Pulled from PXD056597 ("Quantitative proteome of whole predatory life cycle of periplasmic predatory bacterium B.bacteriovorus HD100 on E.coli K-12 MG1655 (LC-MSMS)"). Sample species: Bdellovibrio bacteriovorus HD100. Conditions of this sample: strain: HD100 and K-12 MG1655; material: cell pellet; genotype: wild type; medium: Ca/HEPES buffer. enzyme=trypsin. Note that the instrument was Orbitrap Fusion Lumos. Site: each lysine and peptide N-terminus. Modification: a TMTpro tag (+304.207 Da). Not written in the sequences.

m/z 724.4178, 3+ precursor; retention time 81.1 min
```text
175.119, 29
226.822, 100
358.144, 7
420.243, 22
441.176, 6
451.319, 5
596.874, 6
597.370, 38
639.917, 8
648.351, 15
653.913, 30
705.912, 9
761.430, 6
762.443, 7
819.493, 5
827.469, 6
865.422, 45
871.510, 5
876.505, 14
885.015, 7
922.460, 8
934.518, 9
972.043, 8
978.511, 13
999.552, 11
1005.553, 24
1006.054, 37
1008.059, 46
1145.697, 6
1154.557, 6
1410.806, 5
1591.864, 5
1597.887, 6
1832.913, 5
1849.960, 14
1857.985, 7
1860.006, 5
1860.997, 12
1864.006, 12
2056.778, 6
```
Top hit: DVEIKIPYAMIDR - confident
Modifications: only the fixed ones
Monoisotopic mass: 2170.2317 Da
Intensity explained: 40%
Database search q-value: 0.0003
Protein match: Ribosome maturation factor RimP (rimP, Q6MMS8)
Species: Bdellovibrio bacteriovorus
Precursor neutral mass: 2170.232 Da
Peak assignments:
```text
175.119, 29 <y1>
226.822, 100 <?>
358.144, 7 <?>
420.243, 22 <b1>
441.176, 6 <?>
451.319, 5 <?>
596.874, 6 <?>
597.370, 38 <b5^2>
639.917, 8 <?>
648.351, 15 <b3>
653.913, 30 <b6^2>
705.912, 9 <y9^2>
761.430, 6 <b4>
762.443, 7 <y10^2>
819.493, 5 <b9^2>
827.469, 6 <?>
865.422, 45 <y7>
871.510, 5 <?>
876.505, 14 <y12^2>
885.015, 7 <b10^2>
922.460, 8 <?>
934.518, 9 <?>
972.043, 8 <?>
978.511, 13 <y8>
999.552, 11 <?>
1005.553, 24 <?>
1006.054, 37 <?>
1008.059, 46 <?>
1145.697, 6 <?>
1154.557, 6 <?>
1410.806, 5 <y9>
1591.864, 5 <?>
1597.887, 6 <?>
1832.913, 5 <?>
1849.960, 14 <?>
1857.985, 7 <?>
1860.006, 5 <?>
1860.997, 12 <?>
1864.006, 12 <?>
2056.778, 6 <?>
```